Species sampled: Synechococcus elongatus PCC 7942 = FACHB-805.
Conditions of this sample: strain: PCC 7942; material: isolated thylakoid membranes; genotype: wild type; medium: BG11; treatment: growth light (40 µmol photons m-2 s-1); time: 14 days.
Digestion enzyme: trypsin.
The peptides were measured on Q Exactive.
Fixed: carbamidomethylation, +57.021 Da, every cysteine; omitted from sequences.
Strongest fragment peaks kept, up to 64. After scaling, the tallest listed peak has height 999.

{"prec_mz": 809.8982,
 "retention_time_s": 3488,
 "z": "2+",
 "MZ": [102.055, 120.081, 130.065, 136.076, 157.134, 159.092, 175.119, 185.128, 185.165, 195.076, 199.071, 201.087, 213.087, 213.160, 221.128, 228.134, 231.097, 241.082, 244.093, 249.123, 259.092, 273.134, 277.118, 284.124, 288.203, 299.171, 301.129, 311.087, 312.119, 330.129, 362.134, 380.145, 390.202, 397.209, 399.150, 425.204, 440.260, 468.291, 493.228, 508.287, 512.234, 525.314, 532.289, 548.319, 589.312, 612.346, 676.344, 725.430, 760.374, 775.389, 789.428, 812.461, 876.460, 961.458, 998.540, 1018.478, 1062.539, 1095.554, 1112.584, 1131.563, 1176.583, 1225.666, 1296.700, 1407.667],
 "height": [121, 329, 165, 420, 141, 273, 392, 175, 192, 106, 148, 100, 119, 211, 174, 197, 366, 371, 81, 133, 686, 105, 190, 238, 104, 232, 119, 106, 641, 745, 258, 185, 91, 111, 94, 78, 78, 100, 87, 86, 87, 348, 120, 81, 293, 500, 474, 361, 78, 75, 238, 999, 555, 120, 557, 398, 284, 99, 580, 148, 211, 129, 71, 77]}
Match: EEALNWSLSGPM[+15.9949]LR (prob. 99%)
Modifications: oxidation on M12
Chemical formula: C70H111N19O23S
Calculated monoisotopic mass: 1617.7821 Da
Cleavages seen: 11 of 13
From protein: NAD(P)H-quinone oxidoreductase subunit H (ndhH, Q31ME6)
Residues: 213-226
Species: Synechococcus elongatus
Neutral mass: 1617.782 Da
Residues whose order the peaks leave open: P11-M12
Assigned peaks: 102.055 is a1+, 159.092 is imm. W, 175.119 is y1+, 231.097 is a2+, 241.082 is b2-H2O+, 259.092 is b2+, 288.203 is y2+, 299.171 is int. ALN, 312.119 is b3-H2O+, 330.129 is b3+, 425.204 is b4-H2O+, 468.291 is y4-CH4SO+, 525.314 is y5-CH4SO+, 532.289 is y4+, 589.312 is y5+, 612.346 is y6-CH4SO+, 676.344 is y6+, 725.430 is y7-CH4SO+, 789.428 is y7+, 812.461 is y8-CH4SO+, 876.460 is y8+, 998.540 is y9-CH4SO+, 1062.539 is y9+, 1112.584 is y10-CH4SO+, 1176.583 is y10+, 1225.666 is y11-CH4SO+, 1296.700 is y12-CH4SO+